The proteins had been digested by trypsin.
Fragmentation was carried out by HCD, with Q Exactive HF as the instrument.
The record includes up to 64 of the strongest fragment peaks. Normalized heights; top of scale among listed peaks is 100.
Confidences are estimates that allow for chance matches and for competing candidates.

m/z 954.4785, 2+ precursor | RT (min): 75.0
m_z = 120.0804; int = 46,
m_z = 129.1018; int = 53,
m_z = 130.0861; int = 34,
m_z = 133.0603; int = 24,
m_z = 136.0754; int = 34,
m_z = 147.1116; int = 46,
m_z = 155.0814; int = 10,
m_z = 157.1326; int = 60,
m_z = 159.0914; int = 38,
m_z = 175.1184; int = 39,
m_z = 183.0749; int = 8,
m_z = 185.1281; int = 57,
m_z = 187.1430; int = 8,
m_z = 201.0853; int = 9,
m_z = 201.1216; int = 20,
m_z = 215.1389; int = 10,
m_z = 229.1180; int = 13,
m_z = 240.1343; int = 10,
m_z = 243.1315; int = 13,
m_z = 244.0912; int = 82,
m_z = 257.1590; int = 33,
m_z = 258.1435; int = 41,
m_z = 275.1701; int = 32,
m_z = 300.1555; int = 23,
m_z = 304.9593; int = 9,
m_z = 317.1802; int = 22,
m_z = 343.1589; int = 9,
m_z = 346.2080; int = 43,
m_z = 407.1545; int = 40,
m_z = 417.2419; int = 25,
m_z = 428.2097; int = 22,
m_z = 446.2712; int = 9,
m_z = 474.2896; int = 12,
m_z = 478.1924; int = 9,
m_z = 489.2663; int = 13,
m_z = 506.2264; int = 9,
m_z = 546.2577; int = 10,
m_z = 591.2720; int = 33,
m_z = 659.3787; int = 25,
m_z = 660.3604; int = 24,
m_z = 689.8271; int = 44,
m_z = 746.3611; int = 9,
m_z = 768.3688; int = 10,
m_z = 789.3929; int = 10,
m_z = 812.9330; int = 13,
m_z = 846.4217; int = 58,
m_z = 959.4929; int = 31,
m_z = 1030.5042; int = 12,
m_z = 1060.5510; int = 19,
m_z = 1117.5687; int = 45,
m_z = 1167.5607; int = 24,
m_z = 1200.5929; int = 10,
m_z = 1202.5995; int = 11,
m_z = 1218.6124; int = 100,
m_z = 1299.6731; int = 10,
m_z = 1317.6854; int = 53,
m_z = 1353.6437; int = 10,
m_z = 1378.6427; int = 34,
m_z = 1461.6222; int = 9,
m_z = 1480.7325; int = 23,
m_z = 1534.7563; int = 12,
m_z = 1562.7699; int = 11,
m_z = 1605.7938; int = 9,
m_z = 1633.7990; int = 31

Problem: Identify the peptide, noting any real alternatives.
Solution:
1. AIDQYVTGTIGEGEDLVK - 0.99

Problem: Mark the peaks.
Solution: 147.11 -> y1+, 474.29 -> y4+, 660.36 -> y6+, 789.39 -> y7+, 846.42 -> y8+, 959.49 -> y9+, 1060.55 -> y10+, 1117.57 -> y11+, 1218.61 -> y12+, 1317.69 -> y13+, 1480.73 -> y14+, 185.13 -> b2+, 300.16 -> b3+, 428.21 -> b4+, 591.27 -> b5+, 129.10 -> y1-H2O+, 130.09 -> y1-NH3+, 1200.59 -> y12-H2O+, 1299.67 -> y13-H2O+, 157.13 -> a2+, 187.14 -> int TI-CO, 201.12 -> int VT, 215.14 -> int TI, 229.12 -> int ID, 240.13 -> int VTG-H2O, 244.09 -> int DQ, 258.14 -> int VTG, 407.15 -> int DQY, 136.08 -> immonium Y